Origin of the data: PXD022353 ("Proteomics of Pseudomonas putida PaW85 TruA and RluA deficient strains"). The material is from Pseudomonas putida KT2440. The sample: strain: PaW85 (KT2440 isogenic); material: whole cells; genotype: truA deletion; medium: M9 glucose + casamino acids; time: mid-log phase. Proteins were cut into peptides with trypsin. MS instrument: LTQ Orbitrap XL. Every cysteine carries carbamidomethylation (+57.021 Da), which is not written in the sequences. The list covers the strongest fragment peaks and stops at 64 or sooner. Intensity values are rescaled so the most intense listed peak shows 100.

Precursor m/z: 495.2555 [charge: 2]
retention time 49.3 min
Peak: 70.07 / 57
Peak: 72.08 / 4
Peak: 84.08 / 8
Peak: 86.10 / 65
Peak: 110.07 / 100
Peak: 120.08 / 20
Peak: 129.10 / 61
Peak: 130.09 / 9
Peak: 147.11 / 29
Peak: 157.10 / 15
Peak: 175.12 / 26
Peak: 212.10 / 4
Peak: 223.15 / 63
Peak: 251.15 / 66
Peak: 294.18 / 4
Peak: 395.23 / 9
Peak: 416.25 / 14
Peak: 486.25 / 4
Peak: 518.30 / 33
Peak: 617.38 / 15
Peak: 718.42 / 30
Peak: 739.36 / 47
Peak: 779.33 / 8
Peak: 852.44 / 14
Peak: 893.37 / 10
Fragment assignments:
  84.08 imm. K-NH3
  86.10 imm. L/I
  110.07 imm. H
  120.08 imm. F
  129.10 y1-H2O
  130.09 y1-NH3
  147.11 y1
  223.15 a2
  251.15 b2
  294.18 y2
  395.23 y3
  486.25 precursor-H2O++
  739.36 y7
  852.44 y8
Ranking:
#1 HLTGADTFK: high
Mods: none; Monoisotopic mass: 988.4978 Da; Precursor mass error: -1.4 ppm; Intensity explained: 70%; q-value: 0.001; Taxon: Pseudomonas putida